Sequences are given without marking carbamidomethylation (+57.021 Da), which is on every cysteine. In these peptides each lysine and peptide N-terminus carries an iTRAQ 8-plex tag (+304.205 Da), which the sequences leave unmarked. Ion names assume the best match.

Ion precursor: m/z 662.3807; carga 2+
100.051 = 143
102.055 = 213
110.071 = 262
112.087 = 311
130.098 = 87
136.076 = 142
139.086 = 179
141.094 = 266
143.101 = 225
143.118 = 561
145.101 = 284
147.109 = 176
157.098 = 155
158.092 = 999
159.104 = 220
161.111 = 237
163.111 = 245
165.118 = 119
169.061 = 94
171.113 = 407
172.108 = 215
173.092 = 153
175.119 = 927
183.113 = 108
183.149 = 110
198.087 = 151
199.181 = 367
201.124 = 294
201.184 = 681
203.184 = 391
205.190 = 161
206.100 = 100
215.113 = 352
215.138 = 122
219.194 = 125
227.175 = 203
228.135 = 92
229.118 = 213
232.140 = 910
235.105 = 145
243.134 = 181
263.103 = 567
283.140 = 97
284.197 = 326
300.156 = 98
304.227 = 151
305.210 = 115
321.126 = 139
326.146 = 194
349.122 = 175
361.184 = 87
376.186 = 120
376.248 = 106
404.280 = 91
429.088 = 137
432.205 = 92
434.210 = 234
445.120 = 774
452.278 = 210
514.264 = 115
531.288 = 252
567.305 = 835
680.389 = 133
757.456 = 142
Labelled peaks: y(1) +R = 175.12; y(2) +G = 232.14; y(3) +E = 361.18; y(5) +GL = 531.29; y(7) +LI = 757.46; b(1) +F = 452.28; b(2) +D = 567.31; b(3) +L = 680.39; y(1)-NH3 = 158.09; y(2)-NH3 = 215.11; y(5)-NH3 = 514.26; LIG internal = 284.20; GLE internal = 300.16; immonium E = 102.06; immonium R-NH3 = 112.09; whole tag = 305.21
ID: FDLIGLEGR
Certainty: confident
Chemical formula: C53[13C]7H98N15[15N]O17
Calculated monoisotopic mass: 1322.7501 Da
Mass error: -2.5 ppm
Matched intensity: 36%
Backbone bonds with an ion: 7 of 8
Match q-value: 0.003
Residues whose order the peaks leave open: G5-L6

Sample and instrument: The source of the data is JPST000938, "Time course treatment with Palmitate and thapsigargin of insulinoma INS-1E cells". Derived from Rattus rattus. Sample details: material: INS-1E insulinoma cells; strain: INS-1E. Digestion was done with trypsin. Fragmentation by HCD; spectra measured on LTQ Orbitrap Velos.